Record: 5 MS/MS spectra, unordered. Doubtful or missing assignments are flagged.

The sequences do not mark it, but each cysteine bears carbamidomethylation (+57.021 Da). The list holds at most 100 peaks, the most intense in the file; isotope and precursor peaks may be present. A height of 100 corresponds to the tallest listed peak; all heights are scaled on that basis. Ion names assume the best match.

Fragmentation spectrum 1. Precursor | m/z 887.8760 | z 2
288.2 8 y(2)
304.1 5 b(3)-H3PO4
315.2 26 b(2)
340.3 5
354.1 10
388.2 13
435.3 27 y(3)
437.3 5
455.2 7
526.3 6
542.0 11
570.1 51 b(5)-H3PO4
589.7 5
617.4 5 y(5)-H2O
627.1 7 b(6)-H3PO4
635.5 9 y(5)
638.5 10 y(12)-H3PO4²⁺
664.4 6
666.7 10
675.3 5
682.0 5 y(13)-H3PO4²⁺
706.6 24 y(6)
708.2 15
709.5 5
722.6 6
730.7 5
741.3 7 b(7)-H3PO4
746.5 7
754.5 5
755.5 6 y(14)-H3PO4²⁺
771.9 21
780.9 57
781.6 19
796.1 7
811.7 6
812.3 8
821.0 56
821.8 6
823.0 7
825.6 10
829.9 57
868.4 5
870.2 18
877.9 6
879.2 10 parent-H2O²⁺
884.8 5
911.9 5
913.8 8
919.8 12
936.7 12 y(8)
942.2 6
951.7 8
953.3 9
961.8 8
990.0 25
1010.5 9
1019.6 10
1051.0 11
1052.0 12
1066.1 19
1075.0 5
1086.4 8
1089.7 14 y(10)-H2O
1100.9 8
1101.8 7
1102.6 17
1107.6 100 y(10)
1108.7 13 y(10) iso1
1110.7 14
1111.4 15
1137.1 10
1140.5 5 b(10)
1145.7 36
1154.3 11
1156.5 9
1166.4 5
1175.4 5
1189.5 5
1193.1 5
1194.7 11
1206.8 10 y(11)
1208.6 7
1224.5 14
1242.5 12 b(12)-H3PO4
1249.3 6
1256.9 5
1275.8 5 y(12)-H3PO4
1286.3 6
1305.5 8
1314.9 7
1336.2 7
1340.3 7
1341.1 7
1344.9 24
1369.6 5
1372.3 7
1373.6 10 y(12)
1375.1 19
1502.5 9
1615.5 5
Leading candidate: S(ph)FSS(ph)VGNTEASLFLR
Match probability: 80%
Other candidates: S(ph)FS(ph)SVGNTEASLFLR (prob. 10%)
Localization is not certain.

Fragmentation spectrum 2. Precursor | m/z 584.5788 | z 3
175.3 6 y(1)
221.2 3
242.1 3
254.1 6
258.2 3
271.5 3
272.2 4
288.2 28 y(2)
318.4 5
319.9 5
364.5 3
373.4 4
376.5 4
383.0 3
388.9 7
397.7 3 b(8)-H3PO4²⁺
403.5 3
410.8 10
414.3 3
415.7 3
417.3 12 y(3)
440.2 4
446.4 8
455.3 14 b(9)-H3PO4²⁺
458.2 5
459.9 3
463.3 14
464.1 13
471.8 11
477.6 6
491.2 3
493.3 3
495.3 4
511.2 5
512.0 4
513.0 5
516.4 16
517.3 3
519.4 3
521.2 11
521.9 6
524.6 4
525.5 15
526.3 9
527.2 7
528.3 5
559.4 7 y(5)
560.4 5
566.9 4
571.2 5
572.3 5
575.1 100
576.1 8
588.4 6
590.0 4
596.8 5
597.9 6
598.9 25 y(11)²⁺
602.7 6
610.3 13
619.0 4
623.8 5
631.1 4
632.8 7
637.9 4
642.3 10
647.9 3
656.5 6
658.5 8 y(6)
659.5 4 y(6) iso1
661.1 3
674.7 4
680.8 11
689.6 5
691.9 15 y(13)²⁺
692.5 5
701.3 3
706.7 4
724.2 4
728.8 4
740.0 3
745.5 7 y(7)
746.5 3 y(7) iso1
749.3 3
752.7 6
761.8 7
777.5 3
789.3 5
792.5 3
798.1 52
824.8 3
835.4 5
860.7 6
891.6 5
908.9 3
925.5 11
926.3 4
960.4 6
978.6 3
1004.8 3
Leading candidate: S(ph)SDADAQHDSVAAELR
Match probability: 75%
Other candidates: SS(ph)DADAQHDSVAAELR (prob. 20%)
Localization is not certain.

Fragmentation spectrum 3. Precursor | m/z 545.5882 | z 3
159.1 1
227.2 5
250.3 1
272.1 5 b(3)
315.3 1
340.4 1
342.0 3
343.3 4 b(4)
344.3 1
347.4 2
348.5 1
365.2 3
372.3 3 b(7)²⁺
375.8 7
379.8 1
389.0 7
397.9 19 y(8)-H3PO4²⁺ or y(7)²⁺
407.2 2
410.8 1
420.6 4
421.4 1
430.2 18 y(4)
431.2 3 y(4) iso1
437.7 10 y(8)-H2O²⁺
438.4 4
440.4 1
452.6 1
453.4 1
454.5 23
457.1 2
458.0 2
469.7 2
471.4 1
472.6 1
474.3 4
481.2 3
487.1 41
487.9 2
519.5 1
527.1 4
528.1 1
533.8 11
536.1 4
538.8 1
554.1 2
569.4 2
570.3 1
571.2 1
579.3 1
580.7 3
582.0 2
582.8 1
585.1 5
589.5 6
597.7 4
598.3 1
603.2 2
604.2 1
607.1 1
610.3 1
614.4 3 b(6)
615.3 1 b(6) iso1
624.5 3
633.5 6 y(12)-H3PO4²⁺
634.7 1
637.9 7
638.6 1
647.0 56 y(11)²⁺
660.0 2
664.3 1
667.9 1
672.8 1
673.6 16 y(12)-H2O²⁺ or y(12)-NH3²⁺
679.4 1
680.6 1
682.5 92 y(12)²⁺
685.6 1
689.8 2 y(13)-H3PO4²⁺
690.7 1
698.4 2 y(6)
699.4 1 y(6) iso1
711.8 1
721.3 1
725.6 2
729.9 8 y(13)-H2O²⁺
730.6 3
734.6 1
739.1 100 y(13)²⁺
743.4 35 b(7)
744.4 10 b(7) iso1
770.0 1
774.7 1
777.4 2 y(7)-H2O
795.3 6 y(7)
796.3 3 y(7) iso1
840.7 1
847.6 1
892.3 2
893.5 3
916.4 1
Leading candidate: SALADREPPTS(ph)PSAR
Match probability: 95%

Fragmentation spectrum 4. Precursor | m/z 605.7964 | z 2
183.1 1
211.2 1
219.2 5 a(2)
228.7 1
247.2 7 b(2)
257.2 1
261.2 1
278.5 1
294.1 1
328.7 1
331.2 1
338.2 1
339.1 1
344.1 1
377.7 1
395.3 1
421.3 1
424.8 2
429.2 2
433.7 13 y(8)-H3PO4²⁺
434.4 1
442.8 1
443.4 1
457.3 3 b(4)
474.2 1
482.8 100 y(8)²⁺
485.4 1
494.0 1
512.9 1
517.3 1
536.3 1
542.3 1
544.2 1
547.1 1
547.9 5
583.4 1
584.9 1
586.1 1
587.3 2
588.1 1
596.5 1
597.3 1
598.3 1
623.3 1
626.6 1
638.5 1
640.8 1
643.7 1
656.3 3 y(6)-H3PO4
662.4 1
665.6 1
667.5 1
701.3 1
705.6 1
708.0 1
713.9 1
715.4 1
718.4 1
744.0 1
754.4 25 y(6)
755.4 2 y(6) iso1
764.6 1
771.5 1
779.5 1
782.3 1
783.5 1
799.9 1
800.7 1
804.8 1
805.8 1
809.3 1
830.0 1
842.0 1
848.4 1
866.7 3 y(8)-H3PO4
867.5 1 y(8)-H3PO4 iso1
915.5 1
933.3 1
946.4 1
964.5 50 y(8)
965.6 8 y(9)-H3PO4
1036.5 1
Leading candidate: FVPLPLDS(ph)SR
Match probability: 55%
Other candidates: FVPLPLDSS(ph)R (prob. 40%)
Localization is not certain.

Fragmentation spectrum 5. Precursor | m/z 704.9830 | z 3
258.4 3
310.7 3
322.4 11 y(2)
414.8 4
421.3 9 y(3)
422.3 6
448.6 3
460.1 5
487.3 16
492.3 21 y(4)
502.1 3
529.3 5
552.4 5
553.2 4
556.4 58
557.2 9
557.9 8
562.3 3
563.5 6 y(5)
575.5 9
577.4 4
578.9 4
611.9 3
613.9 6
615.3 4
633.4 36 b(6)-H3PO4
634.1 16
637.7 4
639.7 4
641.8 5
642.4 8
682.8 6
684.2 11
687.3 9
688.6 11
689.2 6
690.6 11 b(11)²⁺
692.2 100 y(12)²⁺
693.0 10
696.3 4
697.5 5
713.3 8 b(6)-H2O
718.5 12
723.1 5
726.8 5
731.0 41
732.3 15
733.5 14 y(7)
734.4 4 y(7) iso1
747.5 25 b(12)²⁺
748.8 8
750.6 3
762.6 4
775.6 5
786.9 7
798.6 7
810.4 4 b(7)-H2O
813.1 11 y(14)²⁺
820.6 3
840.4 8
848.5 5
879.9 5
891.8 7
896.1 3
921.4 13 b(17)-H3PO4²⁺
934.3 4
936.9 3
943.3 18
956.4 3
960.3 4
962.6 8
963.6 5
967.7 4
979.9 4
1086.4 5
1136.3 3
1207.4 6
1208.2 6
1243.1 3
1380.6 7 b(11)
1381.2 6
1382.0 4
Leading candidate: TGS(ph)YELPPYEYLGAAVM(ox)R
Match probability: 65%
Other candidates: T(ph)GSYELPPYEYLGAAVM(ox)R (prob. 35%)
Localization is not certain.

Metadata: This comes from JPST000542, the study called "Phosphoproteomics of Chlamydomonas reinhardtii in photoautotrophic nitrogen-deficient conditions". The study asks which phosphorylation events depend on the kinase TAR1 in Chlamydomonas reinhardtii under photoautotrophic nitrogen-deficient conditions with air containing 5% CO2. Wild type, the tar1-1 mutant and a third line (C1, probably a complemented line) were sampled at 0, 0.5 and 6 h, with four replicates each, for phosphoproteomics. Digestion protease: trypsin. Acquisition was done on LTQ Orbitrap. Fragment tolerance: 0.5 m/z.